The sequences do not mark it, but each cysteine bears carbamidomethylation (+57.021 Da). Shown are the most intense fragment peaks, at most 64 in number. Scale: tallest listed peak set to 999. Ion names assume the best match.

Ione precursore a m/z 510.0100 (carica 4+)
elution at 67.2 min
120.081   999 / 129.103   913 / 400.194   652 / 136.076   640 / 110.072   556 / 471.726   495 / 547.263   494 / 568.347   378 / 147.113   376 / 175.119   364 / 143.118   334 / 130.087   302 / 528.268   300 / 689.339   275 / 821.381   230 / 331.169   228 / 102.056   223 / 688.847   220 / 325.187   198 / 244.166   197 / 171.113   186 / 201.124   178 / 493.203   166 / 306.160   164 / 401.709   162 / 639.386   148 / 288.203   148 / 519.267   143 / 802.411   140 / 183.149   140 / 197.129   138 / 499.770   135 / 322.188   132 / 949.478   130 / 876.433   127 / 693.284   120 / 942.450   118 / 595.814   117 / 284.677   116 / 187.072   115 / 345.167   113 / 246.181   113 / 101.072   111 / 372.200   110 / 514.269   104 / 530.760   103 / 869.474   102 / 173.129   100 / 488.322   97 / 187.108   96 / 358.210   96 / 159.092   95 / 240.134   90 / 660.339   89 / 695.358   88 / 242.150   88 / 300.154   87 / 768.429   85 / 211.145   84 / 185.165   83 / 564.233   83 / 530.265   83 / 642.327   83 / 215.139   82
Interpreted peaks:
- 175.119: y1
- 306.160: y2
- 693.284: y5
- 821.381: y6
- 949.478: y7
- 595.814: y9²⁺
- 688.847: y11²⁺
- 400.194: b3
- 547.263: b4
- 530.265: y8-H2O²⁺
- 530.760: y8-NH3²⁺
- 372.200: a3
- 519.267: a4
- 300.154: LGE internal
- 101.072: immonium Q
- 102.056: immonium E
- 120.081: immonium F
Likeliest peptide: RNEFLGELQKKEEEMR with an M+1 precursor, strong, 90%
Modifications: none | Monoisotopic mass: 2035.0157 Da | Measured neutral mass: 2036.011 Da (M+1 peak)

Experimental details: Sample organism: Homo sapiens. Sample conditions: material: peripheral blood mononuclear cells; treatment: untreated control; extract: nuclear proteins; method: Q Exactive LC-MS/MS. The protease here was trypsin. Fragmentation mode: HCD.